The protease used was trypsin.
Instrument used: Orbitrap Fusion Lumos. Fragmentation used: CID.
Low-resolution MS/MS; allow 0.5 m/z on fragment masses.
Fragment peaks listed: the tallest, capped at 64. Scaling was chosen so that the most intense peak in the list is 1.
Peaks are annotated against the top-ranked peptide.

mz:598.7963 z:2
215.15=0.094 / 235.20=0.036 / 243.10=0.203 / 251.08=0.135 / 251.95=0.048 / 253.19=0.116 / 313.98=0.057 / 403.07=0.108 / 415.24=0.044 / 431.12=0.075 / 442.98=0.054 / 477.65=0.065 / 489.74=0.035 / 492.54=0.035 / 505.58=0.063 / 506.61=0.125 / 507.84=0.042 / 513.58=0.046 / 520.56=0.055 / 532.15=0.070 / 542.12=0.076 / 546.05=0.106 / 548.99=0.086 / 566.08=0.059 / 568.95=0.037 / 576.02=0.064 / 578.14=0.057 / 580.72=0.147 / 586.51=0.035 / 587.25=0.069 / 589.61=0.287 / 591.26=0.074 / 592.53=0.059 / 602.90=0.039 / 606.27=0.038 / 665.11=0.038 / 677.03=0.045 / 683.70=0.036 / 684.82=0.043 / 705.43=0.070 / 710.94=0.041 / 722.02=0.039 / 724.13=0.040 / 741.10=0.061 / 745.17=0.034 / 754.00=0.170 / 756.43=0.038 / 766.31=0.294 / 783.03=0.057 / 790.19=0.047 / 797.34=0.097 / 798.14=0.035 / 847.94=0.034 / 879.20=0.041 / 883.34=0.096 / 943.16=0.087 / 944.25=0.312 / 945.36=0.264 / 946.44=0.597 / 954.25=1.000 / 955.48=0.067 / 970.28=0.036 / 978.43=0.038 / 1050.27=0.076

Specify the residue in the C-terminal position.
Residue: lysine (K).

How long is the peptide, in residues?
It contains 10 residues.

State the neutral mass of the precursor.
Computed: 1195.578 Da. Method: (m/z − 1.00728) × 2.

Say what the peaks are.
591.26 = y5, 754.00 = y6, 883.34 = y7, 954.25 = y8, 243.10 = b2, 313.98 = b3, 442.98 = b4, 606.27 = b5, 1050.27 = b9, 215.15 = a2, 415.24 = a4, 589.61 = precursor-18^2

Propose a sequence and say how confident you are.
LEAEYAELMK, 99%

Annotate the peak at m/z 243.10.
That peak, m/z 243.10, is b2: the first 2 residues (LE), charge 1+.

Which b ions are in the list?
b2, b3, b4, b5 and b9.